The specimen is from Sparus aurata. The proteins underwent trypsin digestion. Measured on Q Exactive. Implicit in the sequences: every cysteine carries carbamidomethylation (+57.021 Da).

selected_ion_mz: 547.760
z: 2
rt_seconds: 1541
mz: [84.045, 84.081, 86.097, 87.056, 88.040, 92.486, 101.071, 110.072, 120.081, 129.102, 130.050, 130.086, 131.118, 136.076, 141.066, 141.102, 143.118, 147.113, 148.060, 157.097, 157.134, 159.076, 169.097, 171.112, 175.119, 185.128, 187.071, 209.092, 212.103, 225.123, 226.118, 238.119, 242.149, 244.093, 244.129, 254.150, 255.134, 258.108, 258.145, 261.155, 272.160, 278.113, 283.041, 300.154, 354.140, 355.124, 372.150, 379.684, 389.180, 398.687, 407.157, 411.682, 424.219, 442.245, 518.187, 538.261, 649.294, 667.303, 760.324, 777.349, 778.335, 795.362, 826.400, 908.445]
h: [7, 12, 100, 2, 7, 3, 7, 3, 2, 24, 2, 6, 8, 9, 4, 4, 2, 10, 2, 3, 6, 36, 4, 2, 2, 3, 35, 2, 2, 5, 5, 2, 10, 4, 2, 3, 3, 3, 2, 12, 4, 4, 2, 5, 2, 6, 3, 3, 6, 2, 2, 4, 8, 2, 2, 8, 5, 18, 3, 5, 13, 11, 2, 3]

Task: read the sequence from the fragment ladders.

The precursor sits at m/z 547.760 with charge 2+, so the neutral mass is 1093.505 Da.

y ions, from the C-terminus, starting at water plus a proton (19.018):
y1 147.113: +128.095 = K
y2 261.155: +114.042 = N
y3 424.219: +163.064 = Y
y4 538.261: +114.042 = N
y5 667.303: +129.042 = E
y6 795.362: +128.059 = Q
y7 908.445: +113.083 = L/I
Taking the last y ion from MH+ leaves 186.07 = possibly W, or A + D, or E + G (order not shown)

Reading the b ions from the N-terminus, with a proton (1.007) as the start:
b 187.071: +186.064 = possibly W, or A + D, or E + G (order not shown)
b 300.154: +113.083 = L/I

From these steps alone: [gap 186.064]LQENYNK. L is written for L/I.

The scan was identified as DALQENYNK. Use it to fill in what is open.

186.064 = DA (calculated 186.064)
Total: 1093.504 Da calculated, 1093.505 Da from the precursor.

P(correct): 99%
Ion assignments:
y1: 147.11
y2: 261.16
y3: 424.22
y4: 538.26
y5: 667.30
y6: 795.36
y7: 908.45
b2: 187.07
b3: 300.15
y1-H2O: 129.10
y1-NH3: 130.09
y2-NH3: 244.13
y5-H2O: 649.29
y6-H2O: 777.35
y6-NH3: 778.34
y6-H2O^2: 389.18
a1: 88.04
a2: 159.08
a3: 272.16
internal AL-CO: 157.13
internal AL: 185.13
internal LQ: 242.15
internal EN: 244.09
internal QE: 258.11
internal NY: 278.11
internal QEN-H2O: 354.14
internal QEN: 372.15
internal ENY: 407.16
E-H2O immonium: 84.05
K-NH3 immonium: 84.08
L/I immonium: 86.10
N immonium: 87.06
Q immonium: 101.07
Y immonium: 136.08